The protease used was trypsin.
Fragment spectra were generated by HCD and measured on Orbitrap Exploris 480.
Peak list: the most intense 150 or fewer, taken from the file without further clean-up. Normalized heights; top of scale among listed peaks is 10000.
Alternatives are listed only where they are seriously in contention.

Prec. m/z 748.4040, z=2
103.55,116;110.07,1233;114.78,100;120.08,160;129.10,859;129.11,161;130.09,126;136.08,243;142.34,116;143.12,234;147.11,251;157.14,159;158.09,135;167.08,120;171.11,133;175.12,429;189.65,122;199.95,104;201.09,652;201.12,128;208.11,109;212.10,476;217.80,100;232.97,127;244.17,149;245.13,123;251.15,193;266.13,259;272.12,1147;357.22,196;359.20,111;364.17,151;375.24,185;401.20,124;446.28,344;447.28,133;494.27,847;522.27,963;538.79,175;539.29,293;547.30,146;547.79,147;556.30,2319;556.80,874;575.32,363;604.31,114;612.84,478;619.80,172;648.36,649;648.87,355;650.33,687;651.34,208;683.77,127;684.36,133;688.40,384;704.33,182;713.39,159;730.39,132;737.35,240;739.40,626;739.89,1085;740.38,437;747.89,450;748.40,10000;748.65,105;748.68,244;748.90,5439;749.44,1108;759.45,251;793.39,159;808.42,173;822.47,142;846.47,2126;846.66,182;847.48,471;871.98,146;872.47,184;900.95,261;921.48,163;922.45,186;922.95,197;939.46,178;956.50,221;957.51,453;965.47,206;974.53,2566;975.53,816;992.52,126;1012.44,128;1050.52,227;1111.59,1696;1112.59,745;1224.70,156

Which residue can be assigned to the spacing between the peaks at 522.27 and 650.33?
Here the gap is 128.06, a match for glutamine (Q) with its residue mass of 128.06.

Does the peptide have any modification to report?
None to report.

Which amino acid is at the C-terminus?
R, arginine.

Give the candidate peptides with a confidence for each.
AEALHQSALEALSR
Match confidence: very high

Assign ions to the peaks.
748.40 = parent²⁺, 974.53 = y9, 556.30 = y10²⁺, 846.47 = y8, 1111.59 = y10, 110.07 = imm H, 272.12 = b3, 739.89 = parent-NH3²⁺, 522.27 = b5, 556.80 = y10²⁺+i, 494.27 = a5, 975.53 = y9+i, 1112.59 = y10+i, 650.33 = b6, 201.09 = b2, 648.36 = y12²⁺, 739.40 = parent-H2O²⁺, 612.84 = y11²⁺, 847.48 = y8+i, 957.51 = y9-NH3, 740.38 = parent-NH3²⁺+i, 175.12 = y1, 688.40 = y6, 575.32 = y5, 648.87 = y12²⁺+i, 446.28 = y4, 266.13 = HQ internal, 759.45 = y7, 1050.52 = b10, 651.34 = b6+i, 251.15 = LH internal, 375.24 = y3, 921.48 = b9, 129.11 = imm R, 547.79 = y10-NH3²⁺, 547.30 = y10-H2O²⁺, 158.09 = y1-NH3, 447.28 = y4+i, 201.12 = LS internal, 401.20 = SALE internal, 245.13 = y2-NH3